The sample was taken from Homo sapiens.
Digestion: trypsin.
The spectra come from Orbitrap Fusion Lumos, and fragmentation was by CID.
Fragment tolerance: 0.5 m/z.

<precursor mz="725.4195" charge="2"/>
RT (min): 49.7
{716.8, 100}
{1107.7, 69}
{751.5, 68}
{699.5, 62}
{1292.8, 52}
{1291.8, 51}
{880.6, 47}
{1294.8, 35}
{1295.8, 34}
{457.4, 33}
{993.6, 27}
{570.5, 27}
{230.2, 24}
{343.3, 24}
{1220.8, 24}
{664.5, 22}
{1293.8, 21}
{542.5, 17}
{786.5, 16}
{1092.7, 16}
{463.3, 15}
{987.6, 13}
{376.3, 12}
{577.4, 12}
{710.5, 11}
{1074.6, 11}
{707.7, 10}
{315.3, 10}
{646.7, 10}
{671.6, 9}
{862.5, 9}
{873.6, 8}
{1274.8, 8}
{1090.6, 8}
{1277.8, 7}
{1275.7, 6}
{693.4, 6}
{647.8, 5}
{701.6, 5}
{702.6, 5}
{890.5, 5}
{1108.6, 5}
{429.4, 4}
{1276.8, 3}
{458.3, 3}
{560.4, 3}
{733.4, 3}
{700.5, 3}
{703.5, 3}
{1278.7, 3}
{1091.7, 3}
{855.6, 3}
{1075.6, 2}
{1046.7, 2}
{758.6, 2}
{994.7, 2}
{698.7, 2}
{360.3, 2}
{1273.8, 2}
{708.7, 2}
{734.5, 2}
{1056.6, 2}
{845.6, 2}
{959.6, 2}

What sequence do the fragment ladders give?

The neutral mass is 1448.824 Da for the 2+ precursor at m/z 725.4195.

Here is the y series, read from the C-terminus and starting from water plus a proton (19.018):
y1 376.3: +357.3 = K(+229.16)
y2 463.3: +87.0 = S
y3 577.4: +114.1 = N
y4 664.5: +87.1 = S
y5 751.5: +87.0 = S
y6 880.6: +129.1 = E
y7 993.6: +113.0 = L/I
y8 1107.7: +114.1 = N
Step from the final y ion to the whole peptide (MH+): 342.1 = L/I with the terminal +229.16

b series, N-terminal end first, starting from the mass of a proton (1.007):
b1 343.3: +342.3 = L/I with the terminal +229.16
b2 457.4: +114.1 = N
b3 570.5: +113.1 = L/I
b4 699.5: +129.0 = E
b5 786.5: +87.0 = S
b6 873.6: +87.1 = S
b7 987.6: +114.0 = N
b8 1074.6: +87.0 = S
How far from the last b ion to MH+ minus water? 357.2 = K(+229.16)

Matched peptide: [+229.1629]-LNLESSNSK[+229.1629]. Calculated mass: 1448.824 Da. Telling L from I takes more than these masses.

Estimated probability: 99%
Peaks accounted for: 315.3 a1+; 343.3 b1+; 376.3 y1+; 429.4 a2+; 457.4 b2+; 458.3 b2+ M+1; 463.3 y2+; 542.5 a3+; 560.4 y3-NH3+; 570.5 b3+; 577.4 y3+; 664.5 y4+; 699.5 b4+; 700.5 b4+ M+1; 716.8 prec-H2O++; 733.4 y5-H2O+; 751.5 y5+; 758.6 a5+; 786.5 b5+; 845.6 a6+; 855.6 b6-H2O+; 862.5 y6-H2O+; 873.6 b6+; 880.6 y6+; 959.6 a7+; 987.6 b7+; 993.6 y7+; 994.7 y7+ M+1; 1046.7 a8+; 1056.6 b8-H2O+; 1074.6 b8+; 1075.6 b8+ M+1; 1090.6 y8-NH3+; 1091.7 y8-NH3+ M+1; 1107.7 y8+; 1108.6 y8+ M+1